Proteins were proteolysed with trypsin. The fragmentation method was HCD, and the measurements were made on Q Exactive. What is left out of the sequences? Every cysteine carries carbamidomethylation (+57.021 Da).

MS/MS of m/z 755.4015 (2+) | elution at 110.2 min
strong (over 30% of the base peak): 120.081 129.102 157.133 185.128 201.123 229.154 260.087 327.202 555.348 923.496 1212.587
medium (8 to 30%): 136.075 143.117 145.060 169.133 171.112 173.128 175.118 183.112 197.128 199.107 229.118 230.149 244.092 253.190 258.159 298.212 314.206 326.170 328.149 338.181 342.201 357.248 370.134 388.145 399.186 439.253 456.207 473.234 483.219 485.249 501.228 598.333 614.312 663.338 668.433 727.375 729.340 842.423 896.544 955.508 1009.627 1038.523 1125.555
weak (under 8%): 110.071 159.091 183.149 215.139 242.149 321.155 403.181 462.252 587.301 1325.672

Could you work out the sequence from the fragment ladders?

The precursor's neutral mass is 1508.788 Da, given m/z 755.4015 and charge 2+.

Starting from water plus a proton (19.018), the y series reads from the C-terminus:
y1 175.118: +156.100 = R
y2 338.181: +163.063 = Y
y3 485.249: +147.068 = F
y4 598.333: +113.084 = L/I
y5 727.375: +129.042 = E
y7 923.496: +196.121 = a gap consistent with P + V
y8 1038.523: +115.027 = D
y9 1125.555: +87.032 = S
y10 1212.587: +87.032 = S
y11 1325.672: +113.085 = L/I
Subtract the last y ion from the whole peptide (MH+): 184.12 = a gap consistent with A + L/I

b series, N-terminal residue first, counted from a proton (1.007):
b2 185.128: +184.121 = a gap consistent with A + L/I
b3 298.212: +113.084 = L/I
b(n) 587.301: +289.089 = a gap consistent with C(+57.02) + E

The steps fix [184.121]LSSD[196.121]ELFYR, where a mass stands for residues that they leave open. L = Leu or Ile.

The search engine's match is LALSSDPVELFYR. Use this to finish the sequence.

184.121: LA, 184.121 by calculation
196.121: PV, 196.121 by calculation
Peptide mass: 1508.787 Da (calculated).

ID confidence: confident, 99%
Fragment ions:
120.081 → F immonium
136.075 → Y immonium
157.133 → a2
175.118 → y1
185.128 → b2
298.212 → b3
321.155 → y2-NH3
326.170 → PVE internal
338.181 → y2
342.201 → VEL internal
399.186 → SDPV internal
403.181 → LSSD internal
439.253 → PVEL internal
462.252 → y7(2+)
485.249 → y3
587.301 → b6
598.333 → y4
663.338 → y11(2+)
727.375 → y5
923.496 → y7
1038.523 → y8
1125.555 → y9
1212.587 → y10
1325.672 → y11